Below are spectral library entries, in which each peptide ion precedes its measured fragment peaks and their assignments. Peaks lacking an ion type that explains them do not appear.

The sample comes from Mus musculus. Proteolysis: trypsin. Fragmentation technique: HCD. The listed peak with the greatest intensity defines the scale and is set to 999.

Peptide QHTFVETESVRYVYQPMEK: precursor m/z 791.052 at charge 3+
101.0715	165	a1
102.0554	102	immonium E
110.0717	398	immonium H
120.0812	90	immonium F
129.1024	468	y1-H2O
130.0864	312	y1-NH3
136.0759	308	immonium Y
147.1129	398	y1
201.1057	147	internal PM-CO
221.1284	155	internal TF-CO
229.1008	216	internal PM
248.1142	387	b2-H2O
249.0982	999	b2-NH3
249.1233	135	internal TF
258.1449	473	y2-H2O
266.1249	208	b2
276.1556	294	y2
292.1291	47	internal YQ
349.1617	91	b3-H2O
350.1458	403	b3-NH3
358.1424	203	internal PME
407.1957	83	y3
486.2381	45	y4-H2O
497.2138	111	b4-NH3
504.2483	725	y4
615.2802	78	y5-NH3
700.3547	81	y11++
724.3383	88	b6-H2O
779.8898	158	b13-H2O++
780.3796	49	b13-NH3++
785.0502	39	precursor-H2O+++
795.3666	42	y6
861.4138	106	b14-H2O++
870.4233	36	b14++
879.9221	42	y14++
925.4444	177	b15-H2O++
929.4537	100	y15++
1002.9870	76	y16++
1053.5096	105	y17++
Confidence in the match: very strong

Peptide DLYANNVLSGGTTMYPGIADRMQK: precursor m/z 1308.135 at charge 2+
136.0758	999	immonium Y
186.0874	86	internal AN
186.1239	107	internal NV-CO
201.1234	289	a2
214.1189	84	internal NV
229.0933	332	internal NN
229.1183	453	b2
235.1079	161	internal YA
300.1303	190	internal ANN
328.1617	268	internal NNV
349.1509	188	internal YAN
392.1814	544	b3
399.1987	114	internal ANNV
463.1923	89	internal YANN
463.2201	195	b4
545.2825	58	y4-NH3
562.3130	482	y4
577.2612	65	b5
674.2773	335	b6-NH3
677.3384	99	y5
691.3043	252	b6
748.3764	311	y6
773.3454	244	b7-NH3
790.3730	369	b7
861.4623	36	y7
886.4310	77	b8-NH3
918.4800	64	y8
997.5222	67	y9-H2O
998.5103	107	y9-NH3
1015.5358	974	y9
1178.5991	179	y10
1410.6764	107	y12
1568.7485	98	y14
1625.7778	257	y15
1697.7860	70	b16
1712.8086	357	y16
1825.8906	285	y17
Confidence in the match: very strong